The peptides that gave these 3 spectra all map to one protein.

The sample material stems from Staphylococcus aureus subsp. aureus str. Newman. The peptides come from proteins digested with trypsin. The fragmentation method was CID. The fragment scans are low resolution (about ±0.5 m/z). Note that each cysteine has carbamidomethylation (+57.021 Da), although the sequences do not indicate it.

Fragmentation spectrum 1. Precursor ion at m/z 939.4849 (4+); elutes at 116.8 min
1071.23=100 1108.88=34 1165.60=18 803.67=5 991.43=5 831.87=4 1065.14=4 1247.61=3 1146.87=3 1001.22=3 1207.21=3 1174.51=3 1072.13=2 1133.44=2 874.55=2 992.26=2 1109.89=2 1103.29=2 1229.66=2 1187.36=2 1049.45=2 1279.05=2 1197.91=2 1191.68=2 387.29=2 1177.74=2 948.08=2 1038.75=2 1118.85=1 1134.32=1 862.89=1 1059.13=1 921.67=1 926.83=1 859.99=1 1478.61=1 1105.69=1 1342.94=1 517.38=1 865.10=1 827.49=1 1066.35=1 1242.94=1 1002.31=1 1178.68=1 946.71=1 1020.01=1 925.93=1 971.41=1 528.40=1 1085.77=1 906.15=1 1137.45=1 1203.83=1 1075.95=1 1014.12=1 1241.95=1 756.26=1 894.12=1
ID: FNGIIPISQLSTHHIDSPSEVVK[Label:13C(6)15N(2)]EGDEVEAYVTK[Label:13C(6)15N(2)]
Match probability: 0.99
Runners-up: none close
Fragment ions:
m/z 991.43: y18++
m/z 1001.22: y27+++
m/z 1071.23: y29+++
m/z 1108.88: y30+++
m/z 1174.51: y21++
m/z 1247.61: y11

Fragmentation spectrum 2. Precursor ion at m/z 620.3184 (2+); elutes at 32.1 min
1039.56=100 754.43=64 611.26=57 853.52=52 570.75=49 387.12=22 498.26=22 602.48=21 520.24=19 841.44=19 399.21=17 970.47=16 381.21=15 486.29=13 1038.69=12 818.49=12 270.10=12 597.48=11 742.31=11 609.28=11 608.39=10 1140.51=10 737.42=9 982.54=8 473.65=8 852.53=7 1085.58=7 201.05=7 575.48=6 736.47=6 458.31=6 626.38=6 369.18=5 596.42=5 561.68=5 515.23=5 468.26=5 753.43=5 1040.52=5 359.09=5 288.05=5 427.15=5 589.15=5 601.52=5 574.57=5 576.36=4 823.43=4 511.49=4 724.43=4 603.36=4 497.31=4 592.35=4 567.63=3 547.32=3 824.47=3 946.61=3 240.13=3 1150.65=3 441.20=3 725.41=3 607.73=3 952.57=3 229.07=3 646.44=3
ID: VTGEVQQVEDK[Label:13C(6)15N(2)]
Match probability: 0.99
Runners-up: none close
Fragment ions:
m/z 201.05: b2
m/z 240.13: b3-H2O
m/z 270.10: y2
m/z 369.18: b4-H2O
m/z 381.21: y3-H2O
m/z 387.12: b4
m/z 399.21: y3
m/z 458.31: a5
m/z 468.26: b5-H2O
m/z 486.29: b5
m/z 498.26: y4
m/z 520.24: y9++
m/z 570.75: y10++
m/z 596.42: b6-H2O
m/z 608.39: y5-H2O
m/z 609.28: y5-NH3
m/z 611.26: prec-H2O++
m/z 626.38: y5
m/z 724.43: b7-H2O
m/z 736.47: y6-H2O
m/z 737.42: y6-NH3
m/z 742.31: b7
m/z 754.43: y6
m/z 823.43: b8-H2O
m/z 841.44: b8
m/z 853.52: y7
m/z 952.57: b9-H2O
m/z 970.47: b9
m/z 982.54: y8
m/z 1039.56: y9
m/z 1040.52: y9 13C
m/z 1085.58: b10
m/z 1140.51: y10

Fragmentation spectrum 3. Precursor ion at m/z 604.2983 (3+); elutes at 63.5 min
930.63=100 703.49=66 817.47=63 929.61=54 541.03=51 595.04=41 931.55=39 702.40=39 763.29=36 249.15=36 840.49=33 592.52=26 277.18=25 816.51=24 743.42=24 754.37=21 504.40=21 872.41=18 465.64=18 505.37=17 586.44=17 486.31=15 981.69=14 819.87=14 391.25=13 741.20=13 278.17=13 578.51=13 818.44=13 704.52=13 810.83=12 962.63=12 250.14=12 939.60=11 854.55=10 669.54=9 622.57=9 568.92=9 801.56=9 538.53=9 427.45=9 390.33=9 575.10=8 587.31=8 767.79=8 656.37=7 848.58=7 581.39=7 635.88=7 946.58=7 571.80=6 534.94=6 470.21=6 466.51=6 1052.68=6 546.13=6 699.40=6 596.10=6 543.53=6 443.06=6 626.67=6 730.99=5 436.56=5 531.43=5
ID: ATLPNEDVVESDPSTTK[Label:13C(6)15N(2)]
Match probability: 0.99
Runners-up: none close
Fragment ions:
m/z 470.21: b9++
m/z 486.31: y9++
m/z 534.94: b10++
m/z 541.03: y5
m/z 578.51: b11++
m/z 635.88: b12++
m/z 656.37: y6
m/z 741.20: b7
m/z 743.42: y7
m/z 763.29: y14++
m/z 819.87: y15++ or b16-H2O++
m/z 840.49: b8
m/z 872.41: y8
m/z 939.60: b9

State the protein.
Small ribosomal subunit protein bS1 (rpsA, Q99U14).

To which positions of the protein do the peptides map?
VTGEVQQVEDK (19-29), FNGIIPISQLSTHHIDSPSEVVKEGDEVEAYVTK (40-73), ATLPNEDVVESDPSTTK (349-365).

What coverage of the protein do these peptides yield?
Of 391 residues, they cover 62 (16%).